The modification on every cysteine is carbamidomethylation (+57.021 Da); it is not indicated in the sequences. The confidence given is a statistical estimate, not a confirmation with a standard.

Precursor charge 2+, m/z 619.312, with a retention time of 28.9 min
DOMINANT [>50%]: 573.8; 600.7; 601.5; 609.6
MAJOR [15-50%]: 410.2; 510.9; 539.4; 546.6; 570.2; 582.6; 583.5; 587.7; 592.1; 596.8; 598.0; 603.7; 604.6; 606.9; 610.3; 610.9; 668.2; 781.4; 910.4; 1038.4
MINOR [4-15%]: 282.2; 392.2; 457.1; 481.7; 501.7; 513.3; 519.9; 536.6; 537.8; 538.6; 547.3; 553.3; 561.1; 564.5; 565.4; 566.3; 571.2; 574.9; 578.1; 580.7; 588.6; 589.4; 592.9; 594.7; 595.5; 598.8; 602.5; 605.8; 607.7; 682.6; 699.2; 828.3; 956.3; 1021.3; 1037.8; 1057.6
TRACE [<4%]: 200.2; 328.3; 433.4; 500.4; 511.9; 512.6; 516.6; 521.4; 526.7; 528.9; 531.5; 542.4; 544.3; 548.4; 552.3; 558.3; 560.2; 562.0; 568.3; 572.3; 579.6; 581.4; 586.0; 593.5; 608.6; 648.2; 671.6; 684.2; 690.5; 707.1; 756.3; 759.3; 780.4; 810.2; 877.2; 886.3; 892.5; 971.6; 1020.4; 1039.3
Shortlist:
* AQQELEEQTR[+6.0201] | confident, 99%
Elemental formula: C43[13C]6H82N16O21
Share of listed intensity explained: 28%
Bond coverage: 7 of 9
Protein: Moesin (Msn, P26041)
Residues: 361-370
Taxon: Mus musculus
Stretches of unproven order: A1-Q2, T9-R10
Peak assignments:
282.2 y2
410.2 y3
539.4 y4
668.2 y5
781.4 y6
910.4 y7
1038.4 y8
519.9 y8++
200.2 b2
457.1 b4
570.2 b5
699.2 b6
828.3 b7
956.3 b8
392.2 y3-H2O
1020.4 y8-H2O
1021.3 y8-NH3
510.9 y8-H2O++
552.3 b5-H2O
553.3 b5-NH3
810.2 b7-H2O
610.3 parent-H2O++
571.2 b5 13C

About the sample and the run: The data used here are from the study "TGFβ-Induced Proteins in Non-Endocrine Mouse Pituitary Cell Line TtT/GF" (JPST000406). Sample: Mus musculus. Conditions of this sample: strain: TtT/GF; material: cultured cells; silac mix: vehicle (light) and SB431542 TGFβ receptor I inhibitor (heavy); fraction: fraction 2. Proteins were cut into peptides with trypsin. The measurements were made on LTQ Orbitrap. Fragment masses are of low resolution, good to about 0.5 m/z.